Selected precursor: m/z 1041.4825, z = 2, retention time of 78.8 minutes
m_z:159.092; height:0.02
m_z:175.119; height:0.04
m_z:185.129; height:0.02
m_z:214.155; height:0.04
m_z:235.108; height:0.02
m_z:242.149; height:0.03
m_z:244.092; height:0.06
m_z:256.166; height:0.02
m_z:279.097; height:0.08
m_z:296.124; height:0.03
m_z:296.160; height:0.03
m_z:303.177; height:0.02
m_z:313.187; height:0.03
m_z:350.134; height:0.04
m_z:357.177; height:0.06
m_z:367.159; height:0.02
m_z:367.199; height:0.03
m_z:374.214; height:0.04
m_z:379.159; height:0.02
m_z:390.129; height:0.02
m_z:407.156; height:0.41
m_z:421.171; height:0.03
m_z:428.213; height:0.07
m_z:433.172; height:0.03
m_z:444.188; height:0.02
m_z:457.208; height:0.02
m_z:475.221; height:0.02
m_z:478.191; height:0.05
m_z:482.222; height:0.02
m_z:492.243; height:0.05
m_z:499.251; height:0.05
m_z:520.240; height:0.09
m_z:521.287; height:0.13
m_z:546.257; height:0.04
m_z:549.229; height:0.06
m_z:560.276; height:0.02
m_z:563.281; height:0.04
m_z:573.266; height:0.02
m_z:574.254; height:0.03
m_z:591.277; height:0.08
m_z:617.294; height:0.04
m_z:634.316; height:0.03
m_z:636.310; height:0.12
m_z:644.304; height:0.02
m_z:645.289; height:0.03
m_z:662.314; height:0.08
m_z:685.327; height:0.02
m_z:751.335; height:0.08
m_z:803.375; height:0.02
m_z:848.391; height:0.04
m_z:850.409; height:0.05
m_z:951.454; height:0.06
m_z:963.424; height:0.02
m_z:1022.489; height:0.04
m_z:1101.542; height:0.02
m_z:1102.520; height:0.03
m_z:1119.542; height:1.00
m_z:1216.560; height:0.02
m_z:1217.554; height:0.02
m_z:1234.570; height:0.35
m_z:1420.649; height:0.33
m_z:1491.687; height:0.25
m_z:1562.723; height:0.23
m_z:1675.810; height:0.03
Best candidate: YDQIAAWDPATVDDFAQR
Assignment confidence: very high, 99%
Modifications: none
Monoisotopic mass: 2080.9490 Da
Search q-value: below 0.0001
From protein: Uncharacterized 22.9 kDa protein in nqo2 3'region (P29908)
Position in protein: 159-176
Organism: Paracoccus denitrificans
Order not shown by the fragments: Y1-D2
Interpreted peaks: 175.119 [y_1], 303.177 [y_2], 374.214 [y_3], 521.287 [y_4], 636.310 [y_5], 751.335 [y_6], 850.409 [y_7], 951.454 [y_8], 1022.489 [y_9], 1119.542 [y_10], 560.276 [y_10(2+)], 1234.570 [y_11], 1420.649 [y_12], 1491.687 [y_13], 1562.723 [y_14], 1675.810 [y_15], 279.097 [b_2], 407.156 [b_3], 520.240 [b_4], 591.277 [b_5], 662.314 [b_6], 848.391 [b_7], 963.424 [b_8], 1101.542 [y_10-H2O], 1102.520 [y_10-NH3], 1216.560 [y_11-H2O], 1217.554 [y_11-NH3], 390.129 [b_3-NH3], 573.266 [b_5-H2O], 574.254 [b_5-NH3], 644.304 [b_6-H2O], 645.289 [b_6-NH3], 379.159 [a_3], 492.243 [a_4], 563.281 [a_5], 634.316 [a_6], 185.129 [internal-IA], 214.155 [internal-QI-CO], 242.149 [internal-QI], 244.092 [internal-DQ], 256.166 [internal-IAA], 313.187 [internal-QIA], 357.177 [internal-DQI], 428.213 [internal-DQIA], 444.188 [internal-AAWD], 159.092 [imm(W)]

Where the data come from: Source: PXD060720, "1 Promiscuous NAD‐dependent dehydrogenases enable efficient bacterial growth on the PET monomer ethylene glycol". The sample was taken from Paracoccus denitrificans SD1. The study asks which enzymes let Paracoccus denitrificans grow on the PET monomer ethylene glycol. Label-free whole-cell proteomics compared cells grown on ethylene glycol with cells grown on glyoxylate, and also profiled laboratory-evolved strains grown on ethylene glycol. Recorded for this sample: material: cells. Enzyme used for proteolysis: trypsin. Fragmentation was carried out by HCD, with Orbitrap Exploris 480 as the instrument.